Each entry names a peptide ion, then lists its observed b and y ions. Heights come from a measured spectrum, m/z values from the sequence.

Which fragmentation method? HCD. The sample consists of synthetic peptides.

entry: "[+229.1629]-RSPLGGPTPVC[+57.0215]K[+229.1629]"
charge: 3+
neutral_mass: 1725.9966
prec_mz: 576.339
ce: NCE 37
mz: [193.639, 237.155, 268.657, 318.191, 342.224, 366.717, 370.734, 376.276, 386.271, 399.245, 417.241, 447.772, 465.768, 473.303, 498.295, 536.306, 546.822, 596.356, 627.858, 635.375, 676.371, 683.440, 732.428, 740.462, 797.483, 833.475, 894.536, 930.528, 987.549, 995.584, 1044.571, 1191.705]
height: [3, 4, 3, 2, 4, 37, 7, 25, 6, 26, 1, 31, 1, 3, 43, 100, 6, 8, 1, 35, 3, 4, 96, 7, 25, 9, 1, 3, 1, 12, 3, 1]
annotation: ["b1^2+", "b2^2+", "y2^2+", "y3^2+", "b4^2+", "y4^2+", "b5^2+", "y1", "b1", "b6^2+", "y5^2+", "b7^2+", "y6^2+", "b2", "b8^2+", "y2", "b9^2+", "b10^2+", "y10^2+", "y3", "b11^2+", "b4", "y4", "b5", "b6", "y5", "b7", "y6", "y7", "b8", "y8", "b10"]

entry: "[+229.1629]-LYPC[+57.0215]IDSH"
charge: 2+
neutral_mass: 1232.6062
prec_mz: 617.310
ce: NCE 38
mz: [156.077, 243.109, 343.254, 358.136, 471.220, 506.318, 603.370, 631.250, 728.303, 763.401, 876.485, 891.367, 991.512]
height: [100, 47, 46, 15, 4, 88, 3, 2, 10, 25, 5, 2, 24]
annotation: ["y1", "y2", "b1", "y3", "y4", "b2", "b3", "y5", "y6", "b4", "b5", "y7", "b6"]

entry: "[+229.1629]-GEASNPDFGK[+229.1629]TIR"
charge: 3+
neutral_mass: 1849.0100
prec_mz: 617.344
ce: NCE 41
mz: [175.119, 287.192, 288.203, 373.758, 389.251, 402.269, 416.234, 475.803, 487.271, 533.316, 574.303, 581.843, 638.864, 682.380, 688.346, 717.899, 731.391, 781.914, 782.420, 785.399, 838.456, 900.426, 950.598, 1047.495, 1065.625, 1104.516, 1162.678, 1276.721, 1363.753]
height: [68, 17, 12, 2, 11, 4, 52, 100, 41, 1, 43, 15, 3, 3, 68, 8, 4, 2, 5, 6, 10, 33, 16, 2, 4, 2, 13, 2, 3]
annotation: ["y1", "b1", "y2", "y4^2+", "y3", "y5^2+", "b2", "y6^2+", "b3", "y7^2+", "b4", "y8^2+", "y9^2+", "y10^2+", "b5", "y11^2+", "b10^2+", "b11^2+", "y12^2+", "b6", "b12^2+", "b7", "y6", "b8", "y7", "b9", "y8", "y9", "y10"]

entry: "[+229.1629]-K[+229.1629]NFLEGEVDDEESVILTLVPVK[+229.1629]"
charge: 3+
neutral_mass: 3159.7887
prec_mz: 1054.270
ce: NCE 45
mz: [286.702, 294.218, 351.239, 376.276, 424.773, 475.344, 481.315, 545.837, 572.397, 574.347, 587.428, 638.869, 671.465, 688.403, 701.471, 745.916, 784.549, 803.430, 848.539, 867.951, 885.597, 932.472, 961.624, 975.988, 998.681, 1090.666, 1147.688, 1276.730, 1375.799, 1490.826, 1605.852]
height: [2, 2, 6, 56, 17, 15, 16, 29, 100, 17, 10, 57, 17, 14, 10, 30, 2, 61, 11, 23, 3, 15, 10, 6, 2, 12, 6, 10, 2, 2, 2]
annotation: ["y3^2+", "b1^2+", "b2^2+", "y1", "b3^2+", "y2", "b4^2+", "b5^2+", "y3", "b6^2+", "b1", "b7^2+", "y4", "b8^2+", "b2", "b9^2+", "y5", "b10^2+", "b3", "b11^2+", "y6", "b12^2+", "b4", "b13^2+", "y7", "b5", "b6", "b7", "b8", "b9", "b10"]

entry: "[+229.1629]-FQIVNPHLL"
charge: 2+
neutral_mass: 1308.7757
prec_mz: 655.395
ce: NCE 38
mz: [245.186, 377.239, 382.245, 479.298, 505.297, 533.306, 589.848, 618.381, 717.450, 831.493, 928.545]
height: [3, 8, 8, 8, 37, 12, 3, 60, 43, 100, 2]
annotation: ["y2", "b1", "y3", "y4", "b2", "b7^2+", "b8^2+", "b3", "b4", "b5", "b6"]

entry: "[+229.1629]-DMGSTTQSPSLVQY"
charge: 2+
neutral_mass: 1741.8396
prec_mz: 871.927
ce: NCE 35
mz: [182.081, 310.140, 345.197, 409.208, 476.238, 533.259, 620.291, 706.377, 721.339, 822.386, 950.445, 1037.477, 1221.562, 1334.646, 1433.714]
height: [19, 25, 38, 8, 13, 17, 23, 8, 40, 44, 90, 100, 33, 17, 15]
annotation: ["y1", "y2", "b1", "y3", "b2", "b3", "b4", "y6", "b5", "b6", "b7", "b8", "b10", "b11", "b12"]

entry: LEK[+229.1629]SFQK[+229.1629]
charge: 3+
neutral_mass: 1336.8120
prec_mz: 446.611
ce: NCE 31
mz: [243.134, 252.671, 300.700, 326.205, 344.216, 376.276, 504.334, 548.350, 600.392, 612.871, 651.403, 687.424, 738.435, 834.492]
height: [20, 2, 14, 4, 3, 70, 100, 61, 14, 20, 18, 14, 14, 4]
annotation: ["b2", "y2^2+", "b3^2+", "y3^2+", "b4^2+", "y1", "y2", "y5^2+", "b3", "y6^2+", "y3", "b4", "y4", "b5"]

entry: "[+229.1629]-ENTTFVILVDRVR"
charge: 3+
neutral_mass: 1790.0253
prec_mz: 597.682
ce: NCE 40
mz: [175.119, 215.648, 274.187, 322.696, 379.238, 430.288, 435.780, 473.256, 545.315, 558.848, 574.303, 609.372, 644.384, 675.351, 716.917, 757.468, 759.430, 822.419, 870.552, 921.488, 1034.572]
height: [100, 78, 17, 4, 12, 33, 18, 21, 7, 5, 31, 5, 11, 79, 8, 16, 13, 86, 9, 38, 12]
annotation: ["y1", "y3^2+", "y2", "y5^2+", "y6^2+", "y3", "y7^2+", "b2", "y4", "y9^2+", "b3", "y10^2+", "y5", "b4", "y12^2+", "y6", "b11^2+", "b5", "y7", "b6", "b7"]

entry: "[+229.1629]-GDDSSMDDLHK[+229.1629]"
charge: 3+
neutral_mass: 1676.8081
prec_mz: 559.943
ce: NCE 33
mz: [257.171, 313.713, 371.226, 376.276, 402.219, 428.740, 494.260, 513.335, 517.246, 581.292, 604.278, 626.419, 638.806, 651.777, 691.310, 741.446, 822.350, 856.473, 937.377, 1052.404, 1165.488]
height: [100, 34, 15, 80, 7, 7, 5, 75, 20, 8, 12, 8, 3, 5, 34, 7, 7, 7, 12, 61, 19]
annotation: ["y2^2+", "y3^2+", "y4^2+", "y1", "b2", "y5^2+", "y6^2+", "y2", "b3", "y8^2+", "b4", "y3", "y9^2+", "b10^2+", "b5", "y4", "b6", "y5", "b7", "b8", "b9"]

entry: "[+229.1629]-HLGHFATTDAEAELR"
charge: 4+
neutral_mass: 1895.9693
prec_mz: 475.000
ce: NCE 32
mz: [175.119, 244.645, 288.203, 337.700, 367.229, 403.879, 411.235, 417.246, 446.753, 480.313, 488.283, 497.277, 537.335, 547.801, 605.314, 617.325, 640.833, 674.394, 688.362, 705.354, 803.389, 821.462]
height: [21, 3, 41, 21, 5, 4, 28, 28, 31, 2, 97, 12, 4, 5, 100, 22, 14, 12, 7, 8, 2, 2]
annotation: ["y1", "y4^2+", "y2", "b4^2+", "b1", "b9^3+", "b5^2+", "y3", "b6^2+", "b2", "y4", "b7^2+", "b3", "b8^2+", "b9^2+", "y5", "b10^2+", "b4", "y6", "b11^2+", "y7", "b5"]